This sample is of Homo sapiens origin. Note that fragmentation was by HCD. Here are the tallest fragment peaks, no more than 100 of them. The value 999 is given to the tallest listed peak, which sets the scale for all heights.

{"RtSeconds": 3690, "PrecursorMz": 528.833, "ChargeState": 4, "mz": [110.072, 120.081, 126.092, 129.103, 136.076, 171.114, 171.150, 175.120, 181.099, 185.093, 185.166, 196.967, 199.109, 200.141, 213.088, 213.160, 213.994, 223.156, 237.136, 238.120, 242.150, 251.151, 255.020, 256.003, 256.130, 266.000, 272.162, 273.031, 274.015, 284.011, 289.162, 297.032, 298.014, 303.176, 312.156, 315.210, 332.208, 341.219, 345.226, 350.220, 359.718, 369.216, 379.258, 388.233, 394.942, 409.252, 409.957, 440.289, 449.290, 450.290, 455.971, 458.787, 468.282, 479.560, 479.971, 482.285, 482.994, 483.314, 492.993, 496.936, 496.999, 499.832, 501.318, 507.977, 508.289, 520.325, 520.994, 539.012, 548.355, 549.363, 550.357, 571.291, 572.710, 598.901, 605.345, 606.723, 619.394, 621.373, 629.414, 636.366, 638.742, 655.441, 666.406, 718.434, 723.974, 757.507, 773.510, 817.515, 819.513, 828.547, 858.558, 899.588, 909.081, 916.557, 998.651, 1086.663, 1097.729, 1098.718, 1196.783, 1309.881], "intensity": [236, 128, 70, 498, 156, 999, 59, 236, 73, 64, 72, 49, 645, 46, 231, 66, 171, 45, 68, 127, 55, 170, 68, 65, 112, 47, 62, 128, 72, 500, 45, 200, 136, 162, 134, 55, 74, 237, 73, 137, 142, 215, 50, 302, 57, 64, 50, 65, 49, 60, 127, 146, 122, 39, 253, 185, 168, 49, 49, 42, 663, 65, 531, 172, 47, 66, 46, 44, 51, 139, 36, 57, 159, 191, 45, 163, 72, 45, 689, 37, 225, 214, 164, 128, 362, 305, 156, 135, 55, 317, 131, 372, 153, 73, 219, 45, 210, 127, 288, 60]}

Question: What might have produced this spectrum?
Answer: PTPTGLVHLVVVAAKKLVNR [high, 99%]

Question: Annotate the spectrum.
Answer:
ion	m/z
a2	171.114
y5	629.414
b2	199.109
y4	501.318
y8	899.588
y13^2	723.974
y7	828.547
y6	757.507
y3	388.233
y11	1196.783
VVAA internal	341.219
H immonium	110.072
y1	175.120
y18^3	638.742
y9	998.651
PTGL internal	369.216
y12^2	655.441
y10	1097.729
y11^2	598.901
HL internal	251.151
y16^3	572.710
y14^2	773.510
y17^2	909.081
y10^2	549.363
LVH internal	350.220
y16^2	858.558
PTG-18 internal	238.120
PTGLV internal	468.282
PTG internal	256.130
b2-18	181.099
LV-28 internal	185.166
VH internal	237.136
LV internal	213.160
y9^2	499.832
TGL internal	272.162
y8^2	450.290
y12	1309.881
y5^2	315.210
VAA internal	242.150
y6^2	379.258
VHLV internal	449.290
AK internal	200.141
HL-28 internal	223.156
PTGLVH internal	605.345
y2	289.162

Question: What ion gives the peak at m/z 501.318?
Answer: m/z 501.318 = y4; the last 4 residues (LVNR), charge 1+.